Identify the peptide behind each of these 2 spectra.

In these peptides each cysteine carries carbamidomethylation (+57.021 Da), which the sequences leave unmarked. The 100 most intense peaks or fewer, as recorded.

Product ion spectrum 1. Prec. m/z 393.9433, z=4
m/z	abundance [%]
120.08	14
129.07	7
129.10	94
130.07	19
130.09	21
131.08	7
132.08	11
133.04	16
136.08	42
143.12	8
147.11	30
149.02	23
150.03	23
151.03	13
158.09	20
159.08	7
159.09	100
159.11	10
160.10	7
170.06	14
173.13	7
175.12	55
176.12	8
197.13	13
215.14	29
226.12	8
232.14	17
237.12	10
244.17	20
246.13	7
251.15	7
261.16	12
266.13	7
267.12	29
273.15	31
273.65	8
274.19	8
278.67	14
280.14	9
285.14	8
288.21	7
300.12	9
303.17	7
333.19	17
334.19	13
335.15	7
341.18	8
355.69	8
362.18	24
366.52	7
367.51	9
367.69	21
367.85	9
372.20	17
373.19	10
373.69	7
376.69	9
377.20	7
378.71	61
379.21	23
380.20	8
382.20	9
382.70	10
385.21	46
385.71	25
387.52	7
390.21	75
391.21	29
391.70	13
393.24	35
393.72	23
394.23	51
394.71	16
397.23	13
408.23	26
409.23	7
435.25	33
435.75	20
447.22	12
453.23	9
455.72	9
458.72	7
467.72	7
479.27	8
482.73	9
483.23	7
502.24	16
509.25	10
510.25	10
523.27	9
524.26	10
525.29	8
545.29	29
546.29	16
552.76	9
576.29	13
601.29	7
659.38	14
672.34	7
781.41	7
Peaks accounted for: b3-H2O 2+ (120.08), b4 3+ (132.08), y1-NH3 (158.09), imm(W) (159.09), imm(W) M+1 (160.10), y1 (175.12), y1 M+1 (176.12), y2 (232.14), int. AGH (266.13), y5-NH3 2+ (280.14), b6-H2O 2+ (303.17), y3 (333.19), b7 2+ (355.69), y4-H2O (372.20), y4-NH3 (373.19), b4-NH3 (377.20), b8-H2O 2+ (382.20), b8-NH3 2+ (382.70), y4 (390.21), b8 2+ (391.21), b9-NH3 2+ (447.22), b9 2+ (455.72), y5 (576.29), b8 (781.41)
Putative peptide: KAGHQTSAESWGTGR - 99%
Mass error: +0.0 ppm
Matched intensity: 27%

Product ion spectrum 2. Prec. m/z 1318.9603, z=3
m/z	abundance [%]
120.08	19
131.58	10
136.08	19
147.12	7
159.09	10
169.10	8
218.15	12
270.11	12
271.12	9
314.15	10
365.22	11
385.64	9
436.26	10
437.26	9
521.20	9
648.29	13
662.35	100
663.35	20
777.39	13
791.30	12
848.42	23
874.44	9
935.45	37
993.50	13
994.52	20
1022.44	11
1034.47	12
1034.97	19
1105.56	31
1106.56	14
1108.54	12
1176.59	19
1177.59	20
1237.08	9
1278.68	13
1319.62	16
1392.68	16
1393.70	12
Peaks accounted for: imm(F) (120.08), imm(Y) (136.08), y1 (147.12), imm(W) (159.09), y2 (218.15), int. PGD (270.11), y3 (365.22), y4 (436.26), y6 (662.35), y6 M+1 (663.35), y7 (777.39), y8 (848.42), b8-H2O (874.44), y9 (935.45), b9 (993.50), y20 2+ (1034.47), y20 2+ M+1 (1034.97), y11 (1105.56), y11 M+1 (1106.56), y12 (1176.59), b11 (1177.59), y14 (1392.68)
Putative peptide: YLGPFSVQTPSYLTGEFPGDYGWDTAGLSADPEAFAK - 90%
Mass error: +7.0 ppm
Matched intensity: 71%

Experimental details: The sample originates from Arabidopsis thaliana. The study asks how the Arabidopsis circadian clock keeps a near-24 h period across ambient temperatures, focusing on the clock repressors TOC1 and PRR5 and their temperature-dependent ubiquitination and degradation by the E3 ligase LKP2. Proteins were proteolysed with trypsin. Fragment spectra were generated by HCD and measured on Orbitrap Exploris 480.